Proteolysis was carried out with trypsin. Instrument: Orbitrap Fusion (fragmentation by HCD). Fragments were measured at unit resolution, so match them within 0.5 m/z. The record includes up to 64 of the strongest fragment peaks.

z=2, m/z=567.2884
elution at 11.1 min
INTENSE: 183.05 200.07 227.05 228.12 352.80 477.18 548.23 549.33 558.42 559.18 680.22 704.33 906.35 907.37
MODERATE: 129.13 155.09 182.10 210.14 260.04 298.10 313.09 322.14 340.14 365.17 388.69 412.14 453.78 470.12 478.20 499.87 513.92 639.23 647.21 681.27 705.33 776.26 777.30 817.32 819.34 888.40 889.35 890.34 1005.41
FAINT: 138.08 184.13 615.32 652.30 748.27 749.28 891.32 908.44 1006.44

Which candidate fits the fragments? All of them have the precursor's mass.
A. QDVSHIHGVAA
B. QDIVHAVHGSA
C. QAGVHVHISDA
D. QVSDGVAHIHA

Option D: QVSDGVAHIHA.

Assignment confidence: 99%
Marked peaks:
  200.07 a2
  210.14 b2-18
  227.05 y2
  228.12 b2
  298.10 b3-17
  322.14 y3-18
  340.14 y3
  352.80 y7(2+)
  412.14 b4-18
  453.78 y9(2+)
  470.12 b5-17
  477.18 y4
  548.23 y5
  558.42 parent-18(2+)
  639.23 b7-18
  647.21 y6
  704.33 y7
  705.33 y7 isotope
  776.26 b8-18
  819.34 y8
  888.40 y9-18
  889.35 b9-18
  906.35 y9
  1005.41 y10
  1006.44 y10 isotope